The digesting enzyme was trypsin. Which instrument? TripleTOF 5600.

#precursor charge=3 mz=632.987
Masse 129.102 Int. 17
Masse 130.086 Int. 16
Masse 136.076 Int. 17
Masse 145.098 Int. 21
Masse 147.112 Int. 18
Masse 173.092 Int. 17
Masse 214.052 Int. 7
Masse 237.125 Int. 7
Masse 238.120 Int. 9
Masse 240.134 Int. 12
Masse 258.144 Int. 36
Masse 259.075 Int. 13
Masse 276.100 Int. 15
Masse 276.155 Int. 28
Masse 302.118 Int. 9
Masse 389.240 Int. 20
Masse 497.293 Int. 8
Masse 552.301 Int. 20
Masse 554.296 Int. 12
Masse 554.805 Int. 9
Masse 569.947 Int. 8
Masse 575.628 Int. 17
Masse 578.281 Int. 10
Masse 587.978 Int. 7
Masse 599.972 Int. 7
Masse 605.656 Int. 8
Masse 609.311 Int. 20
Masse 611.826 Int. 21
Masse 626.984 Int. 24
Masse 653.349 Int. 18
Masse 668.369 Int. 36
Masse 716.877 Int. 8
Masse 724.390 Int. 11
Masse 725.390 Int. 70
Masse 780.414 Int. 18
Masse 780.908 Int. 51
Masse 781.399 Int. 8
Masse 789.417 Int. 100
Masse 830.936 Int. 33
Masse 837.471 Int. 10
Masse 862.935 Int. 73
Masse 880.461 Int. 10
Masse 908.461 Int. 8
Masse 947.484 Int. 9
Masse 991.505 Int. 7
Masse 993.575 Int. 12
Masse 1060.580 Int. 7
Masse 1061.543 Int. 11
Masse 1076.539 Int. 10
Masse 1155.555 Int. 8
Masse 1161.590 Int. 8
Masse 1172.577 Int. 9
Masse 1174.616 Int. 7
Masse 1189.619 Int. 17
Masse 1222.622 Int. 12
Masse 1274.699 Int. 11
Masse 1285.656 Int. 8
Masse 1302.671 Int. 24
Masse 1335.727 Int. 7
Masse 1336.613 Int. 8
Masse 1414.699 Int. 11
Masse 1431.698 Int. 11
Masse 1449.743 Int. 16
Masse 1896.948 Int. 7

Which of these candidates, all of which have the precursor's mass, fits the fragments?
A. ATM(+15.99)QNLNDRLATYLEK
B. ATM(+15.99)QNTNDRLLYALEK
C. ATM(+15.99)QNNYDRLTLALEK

Choose A, ATM(+15.99)QNLNDRLATYLEK.

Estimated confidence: confident, 99%
Identified fragments: 129.10 y1-18 | 130.09 y1-17 | 136.08 imm. Y | 145.10 a2 | 147.11 y1 | 173.09 b2 | 258.14 y2-18 | 276.10 int(M(+15.99)Q) | 276.16 y2 | 302.12 b3-18 | 389.24 y3 | 497.29 y8^2+ | 552.30 y4 | 554.81 y9^2+ | 575.63 y14^3+ | 578.28 b10-18^2+ | 609.31 y15^3+ | 611.83 y10^2+ | 626.98 prec-18^3+ | 653.35 y5 | 668.37 y11^2+ | 716.88 y12-17^2+ | 724.39 y6 | 725.39 y12^2+ | 780.41 y13-18^2+ | 780.91 y13-17^2+ | 789.42 y13^2+ | 830.94 y14-64^2+ | 837.47 y7 | 862.94 y14^2+ | 993.58 y8 | 1155.56 b10-18 | 1335.73 y11 | 1896.95 prec